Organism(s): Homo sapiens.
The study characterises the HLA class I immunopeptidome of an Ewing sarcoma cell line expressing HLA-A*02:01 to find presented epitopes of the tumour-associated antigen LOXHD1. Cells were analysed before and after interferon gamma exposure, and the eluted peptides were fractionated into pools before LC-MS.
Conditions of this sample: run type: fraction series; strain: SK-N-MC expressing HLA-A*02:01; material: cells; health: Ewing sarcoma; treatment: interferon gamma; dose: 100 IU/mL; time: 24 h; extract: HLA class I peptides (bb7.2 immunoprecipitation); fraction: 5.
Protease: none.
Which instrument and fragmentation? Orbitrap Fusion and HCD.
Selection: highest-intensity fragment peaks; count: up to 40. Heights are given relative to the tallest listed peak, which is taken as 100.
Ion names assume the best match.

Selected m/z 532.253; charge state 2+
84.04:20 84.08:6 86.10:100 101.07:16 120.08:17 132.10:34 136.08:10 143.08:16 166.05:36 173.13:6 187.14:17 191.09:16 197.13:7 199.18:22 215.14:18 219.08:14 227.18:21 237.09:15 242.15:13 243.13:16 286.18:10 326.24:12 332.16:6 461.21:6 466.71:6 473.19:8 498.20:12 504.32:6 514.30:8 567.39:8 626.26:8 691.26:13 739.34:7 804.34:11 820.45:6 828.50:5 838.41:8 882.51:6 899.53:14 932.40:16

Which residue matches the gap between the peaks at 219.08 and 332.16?
The step is 113.08; leucine or isoleucine (L/I) has residue mass 113.08 and matches it.

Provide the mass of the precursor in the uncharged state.
(m/z − 1.00728) × 2 = 1062.491 Da.

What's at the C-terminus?
L/I (leucine or isoleucine).

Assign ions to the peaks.
132.10 y1
219.08 b2
332.16 b3
461.21 b4
691.26 b6
804.34 b7
932.40 b8
242.15 y2-H2O
243.13 y2-NH3
191.09 a2
473.19 int. LEDD
84.04 imm. E-H2O
86.10 imm. L/I
101.07 imm. Q

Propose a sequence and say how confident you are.
1) SMLEDDLQL (99%)